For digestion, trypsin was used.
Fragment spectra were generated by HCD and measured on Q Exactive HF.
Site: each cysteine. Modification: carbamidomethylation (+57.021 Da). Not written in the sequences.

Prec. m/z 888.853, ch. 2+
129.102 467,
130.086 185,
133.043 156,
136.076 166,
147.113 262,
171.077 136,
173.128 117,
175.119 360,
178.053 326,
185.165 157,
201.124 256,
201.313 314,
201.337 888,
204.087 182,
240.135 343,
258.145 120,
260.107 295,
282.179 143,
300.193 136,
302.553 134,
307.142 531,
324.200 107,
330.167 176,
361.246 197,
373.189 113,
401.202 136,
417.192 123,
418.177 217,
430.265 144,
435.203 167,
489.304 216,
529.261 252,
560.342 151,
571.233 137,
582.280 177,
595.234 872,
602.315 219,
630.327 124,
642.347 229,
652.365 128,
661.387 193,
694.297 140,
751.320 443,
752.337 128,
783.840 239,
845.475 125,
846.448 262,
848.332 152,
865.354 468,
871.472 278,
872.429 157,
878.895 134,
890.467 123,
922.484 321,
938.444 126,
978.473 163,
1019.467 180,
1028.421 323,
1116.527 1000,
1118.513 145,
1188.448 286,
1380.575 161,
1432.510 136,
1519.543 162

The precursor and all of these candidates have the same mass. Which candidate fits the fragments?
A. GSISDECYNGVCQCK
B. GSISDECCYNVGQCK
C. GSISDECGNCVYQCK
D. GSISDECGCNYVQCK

Final answer: A, GSISDECYNGVCQCK. Ion matches (b and y): 12 for A, 8 for B, 8 for C and 8 for D.

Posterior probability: 99%
Fragment annotation: 595.234: y_4+; 307.142: y_2+; 865.354: y_7+; 129.102: y_1-H2O+; 751.320: y_6+; 240.135: b_3-H2O+; 1028.421: y_8+; 1188.448: y_9+; 147.113: y_1+; 418.177: y_3-NH3+; 130.086: y_1-NH3+; 435.203: y_3+; 136.076: Y immonium; 1519.543: y_12+; 133.043: C(cam) immonium; 848.332: y_7-NH3+; 694.297: y_5+; 571.233: b_6-H2O+; 1432.510: y_11+; 417.192: y_3-H2O+; 258.145: b_3+